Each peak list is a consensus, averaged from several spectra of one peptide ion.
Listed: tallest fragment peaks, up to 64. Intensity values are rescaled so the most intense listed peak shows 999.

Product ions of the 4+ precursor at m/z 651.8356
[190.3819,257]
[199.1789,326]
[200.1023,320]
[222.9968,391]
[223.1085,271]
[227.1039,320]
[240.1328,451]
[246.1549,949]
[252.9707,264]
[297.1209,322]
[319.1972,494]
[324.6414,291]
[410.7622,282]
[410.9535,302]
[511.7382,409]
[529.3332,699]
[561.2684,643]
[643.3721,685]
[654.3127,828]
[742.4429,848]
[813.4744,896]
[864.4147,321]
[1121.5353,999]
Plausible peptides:
1. STGPHLHYEVWIN(+0.98)QQAVNPLTAK: 0.90
PTMs: deamidation on N13; Chemical formula: C118H178N32O35; Theoretical neutral mass: 2603.3132 Da; Bond coverage: 8 of 22; Residues whose order the peaks leave open: S1-E9, I12-Q15, P19-L20, T21-K23
Peak identities: 200.1023 int QA, 319.1972 y(3), 511.7382 b(9)²⁺, 529.3332 y(5), 561.2684 b(10)²⁺, 643.3721 y(6), 654.3127 b(11)²⁺, 742.4429 y(7), 813.4744 y(8), 1121.5353 b(10)

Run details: The sample under study is from Escherichia coli. Fragmentation | HCD.